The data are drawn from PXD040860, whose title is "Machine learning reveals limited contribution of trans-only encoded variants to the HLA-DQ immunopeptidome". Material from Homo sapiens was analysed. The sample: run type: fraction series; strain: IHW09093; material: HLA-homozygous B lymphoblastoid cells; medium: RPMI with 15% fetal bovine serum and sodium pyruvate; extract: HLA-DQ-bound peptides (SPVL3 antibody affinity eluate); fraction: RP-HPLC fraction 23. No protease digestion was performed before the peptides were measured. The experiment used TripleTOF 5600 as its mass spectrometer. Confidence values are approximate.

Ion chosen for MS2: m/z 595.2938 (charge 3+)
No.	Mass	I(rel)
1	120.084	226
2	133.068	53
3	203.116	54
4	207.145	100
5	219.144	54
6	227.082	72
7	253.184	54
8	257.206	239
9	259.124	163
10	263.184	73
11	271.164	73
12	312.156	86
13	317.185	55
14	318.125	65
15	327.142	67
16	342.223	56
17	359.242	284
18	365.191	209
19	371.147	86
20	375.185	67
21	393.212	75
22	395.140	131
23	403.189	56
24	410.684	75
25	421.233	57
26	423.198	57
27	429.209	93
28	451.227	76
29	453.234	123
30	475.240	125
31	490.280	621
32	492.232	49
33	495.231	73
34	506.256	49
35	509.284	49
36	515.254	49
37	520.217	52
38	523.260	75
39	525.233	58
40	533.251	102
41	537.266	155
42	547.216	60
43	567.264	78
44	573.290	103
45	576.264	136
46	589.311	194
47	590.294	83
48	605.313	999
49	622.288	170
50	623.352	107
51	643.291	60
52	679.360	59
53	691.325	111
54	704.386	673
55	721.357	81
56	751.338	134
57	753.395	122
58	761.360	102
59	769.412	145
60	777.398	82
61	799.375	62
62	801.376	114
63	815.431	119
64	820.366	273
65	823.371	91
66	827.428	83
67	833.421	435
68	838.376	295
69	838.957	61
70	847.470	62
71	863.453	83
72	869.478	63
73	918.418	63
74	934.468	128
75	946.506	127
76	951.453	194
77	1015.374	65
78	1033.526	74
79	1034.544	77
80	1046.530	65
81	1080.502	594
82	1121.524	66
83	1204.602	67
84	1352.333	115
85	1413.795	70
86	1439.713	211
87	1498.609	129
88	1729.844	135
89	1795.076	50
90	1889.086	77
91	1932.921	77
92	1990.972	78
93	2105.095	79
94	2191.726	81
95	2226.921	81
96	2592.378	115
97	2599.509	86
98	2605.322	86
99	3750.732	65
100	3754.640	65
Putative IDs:
* LNHEQESLEVDMARL | 99%
Precursor mass error: +1.4 ppm; Bond coverage: 9 of 14; Source protein: Calsyntenin-1 (CLSTN1, O94985); Taxon: Homo sapiens; Residues the ladder does not order: L1-H3, E4-Q5, A13-L15
Assigned peaks:
y3 359.24
y4 490.28
y5 605.31
y6 704.39
y7 833.42
y8 946.51
y9 1033.53
b3 365.19
b5 622.29
b6 751.34
b7 838.38
b8 951.45
b9 1080.50
b10(2+) 590.29
y10-NH3(2+) 573.29
b7-H2O 820.37
b7-H2O(2+) 410.68